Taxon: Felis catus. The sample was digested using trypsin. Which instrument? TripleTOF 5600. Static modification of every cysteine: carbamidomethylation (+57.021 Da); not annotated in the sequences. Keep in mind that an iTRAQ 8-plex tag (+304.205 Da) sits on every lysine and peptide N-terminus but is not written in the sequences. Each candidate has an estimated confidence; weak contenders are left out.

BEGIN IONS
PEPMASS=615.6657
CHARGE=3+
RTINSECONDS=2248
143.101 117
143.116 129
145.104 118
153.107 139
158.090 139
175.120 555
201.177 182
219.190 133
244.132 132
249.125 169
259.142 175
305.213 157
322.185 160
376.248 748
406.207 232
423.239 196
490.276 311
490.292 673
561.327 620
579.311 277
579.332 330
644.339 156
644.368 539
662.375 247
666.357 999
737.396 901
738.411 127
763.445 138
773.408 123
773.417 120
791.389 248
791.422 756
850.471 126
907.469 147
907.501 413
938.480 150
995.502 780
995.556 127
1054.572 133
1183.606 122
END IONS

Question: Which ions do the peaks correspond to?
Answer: 175.120 (y1), 423.239 (y3), 579.332 (y5), 666.357 (y6), 737.396 (y7), 850.471 (y8), 907.501 (y9), 1054.572 (y10), 1183.606 (y11), 376.248 (b1), 490.292 (b2), 561.327 (b3), 662.375 (b4), 791.422 (b5), 938.480 (b6), 995.502 (b7), 158.090 (y1-17), 259.142 (y2-17), 406.207 (y3-17), 644.368 (b4-18), 773.408 (b5-18), 249.125 (int(FT)), 305.213 (cleaved tag)

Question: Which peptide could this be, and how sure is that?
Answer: ANATEFGLASGVFTR, probability 99%

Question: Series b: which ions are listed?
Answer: b1, b2, b3, b4, b5, b6 and b7.

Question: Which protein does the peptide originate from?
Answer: 10-formyltetrahydrofolate dehydrogenase (ALDH1L1, A0ABI7XFW3), residues 827 to 841.

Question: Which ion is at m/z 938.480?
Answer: m/z 938.480 corresponds to b6, i.e. the first 6 residues (ANATEF), charge 1+.